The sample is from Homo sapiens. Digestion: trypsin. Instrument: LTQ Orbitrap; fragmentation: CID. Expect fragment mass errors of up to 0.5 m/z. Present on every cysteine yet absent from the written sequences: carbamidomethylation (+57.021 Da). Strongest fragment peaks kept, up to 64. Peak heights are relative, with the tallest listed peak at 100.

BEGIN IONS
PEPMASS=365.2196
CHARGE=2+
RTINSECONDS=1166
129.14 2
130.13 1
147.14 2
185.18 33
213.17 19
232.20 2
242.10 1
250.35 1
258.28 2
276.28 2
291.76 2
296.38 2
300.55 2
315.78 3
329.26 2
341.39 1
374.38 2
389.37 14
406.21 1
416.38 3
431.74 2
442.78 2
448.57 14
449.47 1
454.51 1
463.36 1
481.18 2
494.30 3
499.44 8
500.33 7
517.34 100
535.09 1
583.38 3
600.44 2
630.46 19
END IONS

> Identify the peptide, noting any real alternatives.
IVAGLEK - strong

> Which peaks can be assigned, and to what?
y5 517.34; a2 185.18; b2 213.17; y3 389.37; y5-H2O 499.44; b6 583.38; y2 276.28

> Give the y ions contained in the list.
y2, y3 and y5.